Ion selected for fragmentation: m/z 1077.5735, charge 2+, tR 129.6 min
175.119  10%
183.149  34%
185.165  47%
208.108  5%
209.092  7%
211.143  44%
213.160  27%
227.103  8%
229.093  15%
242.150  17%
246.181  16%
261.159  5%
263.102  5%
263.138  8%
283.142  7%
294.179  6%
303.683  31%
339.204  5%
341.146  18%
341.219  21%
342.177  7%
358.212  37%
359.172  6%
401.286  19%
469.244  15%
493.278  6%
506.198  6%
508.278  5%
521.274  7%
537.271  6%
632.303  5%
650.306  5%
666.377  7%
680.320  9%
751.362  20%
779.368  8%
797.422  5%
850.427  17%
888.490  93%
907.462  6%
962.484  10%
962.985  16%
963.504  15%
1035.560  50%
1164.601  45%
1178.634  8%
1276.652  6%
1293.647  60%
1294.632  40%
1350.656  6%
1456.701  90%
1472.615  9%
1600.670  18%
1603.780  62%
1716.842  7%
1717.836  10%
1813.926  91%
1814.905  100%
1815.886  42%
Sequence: VIQPLFYEEFPNFELIR [0.90]
Mods: none
Calculated monoisotopic mass: 2153.1197 Da
Precursor error: +5.9 ppm
Cleavages seen: 11 of 16
From protein: DUF4071 domain-containing protein (SMU_606, Q8DV93)
Species: Streptococcus mutans
Residues the ladder does not order: V1-I2, P11-E14
Peak identities:
y7: 888.490
y14: 1813.926
y11: 1456.701
y12: 1603.780
y10: 1293.647
y8: 1035.560
a2: 185.165
y9: 1164.601
PL internal: 211.143
PLF internal: 358.212
PL-CO internal: 183.149
b2: 213.160
b3: 341.219
y3: 401.286
y13-NH3²⁺: 850.427
IQ internal: 242.150
y15-NH3²⁺: 962.985
y1: 175.119
y15-H2O²⁺: 962.484
y13 13C: 1717.836
PLFY internal: 521.274
y13: 1716.842
y14²⁺: 907.462
FPN internal: 359.172
IQP internal: 339.204
LF internal: 261.159

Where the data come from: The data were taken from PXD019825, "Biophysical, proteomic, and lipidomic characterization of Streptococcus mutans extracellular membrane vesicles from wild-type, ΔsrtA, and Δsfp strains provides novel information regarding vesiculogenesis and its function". The sample analysed here came from Streptococcus mutans serotype C. The sample: material: cytoplasmic membrane; medium: Terleckyj defined medium; genotype: wild type. enzyme=trypsin. For these measurements the instrument was Q Exactive HF.